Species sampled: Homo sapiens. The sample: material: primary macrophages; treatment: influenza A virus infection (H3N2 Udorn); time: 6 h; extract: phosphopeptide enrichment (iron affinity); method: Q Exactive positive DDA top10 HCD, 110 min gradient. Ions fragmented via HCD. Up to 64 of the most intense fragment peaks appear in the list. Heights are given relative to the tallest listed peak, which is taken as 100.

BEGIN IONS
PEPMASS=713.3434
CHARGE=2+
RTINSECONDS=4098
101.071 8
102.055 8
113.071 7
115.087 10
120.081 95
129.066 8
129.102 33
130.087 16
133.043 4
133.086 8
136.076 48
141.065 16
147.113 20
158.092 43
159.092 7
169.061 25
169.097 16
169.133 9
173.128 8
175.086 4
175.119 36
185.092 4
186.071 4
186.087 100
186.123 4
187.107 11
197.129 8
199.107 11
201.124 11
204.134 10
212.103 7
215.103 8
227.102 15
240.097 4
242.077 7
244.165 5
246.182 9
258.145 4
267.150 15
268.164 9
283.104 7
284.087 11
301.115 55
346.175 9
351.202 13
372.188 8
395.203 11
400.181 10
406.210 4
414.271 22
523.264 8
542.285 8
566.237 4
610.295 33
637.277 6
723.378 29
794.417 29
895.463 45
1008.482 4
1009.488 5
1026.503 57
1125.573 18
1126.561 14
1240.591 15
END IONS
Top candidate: NADVMTALSQGYR (0.99)
Formula: C59H96N18O21S
Monoisotopic mass: 1424.6718 Da
Precursor mass error: +0.3 ppm
Share of listed intensity explained: 58%
Cleavages seen: 10 of 12
Source protein: Tyrosine-protein kinase Lyn (LYN, P07948)
Location: 449-461
Species: Homo sapiens
Observed mass: 1424.672 Da
Fragment annotation: 175.119 y1 | 395.203 y3 | 523.264 y4 | 610.295 y5 | 723.378 y6 | 794.417 y7 | 895.463 y8 | 1026.503 y9 | 1125.573 y10 | 1240.591 y11 | 186.087 b2 | 301.115 b3 | 400.181 b4 | 169.061 b2-NH3 | 283.104 b3-H2O | 284.087 b3-NH3 | 158.092 a2 | 372.188 a4 | 173.128 LS-CO internal | 187.107 DV-CO internal | 201.124 LS internal | 215.103 DV internal | 101.071 immonium Q | 136.076 immonium Y